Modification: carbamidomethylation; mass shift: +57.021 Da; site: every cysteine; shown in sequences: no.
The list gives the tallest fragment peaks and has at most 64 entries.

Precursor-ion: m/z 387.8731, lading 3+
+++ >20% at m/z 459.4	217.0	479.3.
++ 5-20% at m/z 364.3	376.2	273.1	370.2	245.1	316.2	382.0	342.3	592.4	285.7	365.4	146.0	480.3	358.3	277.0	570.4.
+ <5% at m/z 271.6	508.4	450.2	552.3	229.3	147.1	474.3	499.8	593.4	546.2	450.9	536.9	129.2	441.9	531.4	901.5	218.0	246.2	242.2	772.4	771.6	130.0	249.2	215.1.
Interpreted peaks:
479.3 → y4
592.4 → y5 +L
273.1 → y7^3+ +SH
459.4 → y8^2+ +T
245.1 → b2 +[+26.0157]-AF
570.4 → b5 +TSH
285.7 → b5^2+
342.3 → b6^2+ +L
901.5 → b8 +FA
508.4 → b9^2+ +N
129.2 → y1-18
552.3 → b5-18
217.0 → a2 or b4^2+
382.0 → parent-18^3+
480.3 → y4 isotope
593.4 → y5 isotope
Best candidate: [+26.0157]-AFTSHLFANK, medium, 80%
Observed mass: 1160.597 Da

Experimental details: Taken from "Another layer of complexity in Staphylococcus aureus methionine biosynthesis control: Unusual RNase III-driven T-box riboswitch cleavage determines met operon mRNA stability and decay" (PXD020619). Species sampled: Staphylococcus aureus subsp. aureus str. Newman. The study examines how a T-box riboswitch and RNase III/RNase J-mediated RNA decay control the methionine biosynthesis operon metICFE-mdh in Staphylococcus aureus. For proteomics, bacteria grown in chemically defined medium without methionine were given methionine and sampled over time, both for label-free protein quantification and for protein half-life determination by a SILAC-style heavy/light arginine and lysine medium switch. Sample details: strain: Newman; material: cells; medium: chemically defined medium without methionine; treatment: methionine addition after methionine deprivation; dose: 10 mM methionine. The enzyme used for digestion was trypsin. Fragment tolerance: 0.5 m/z.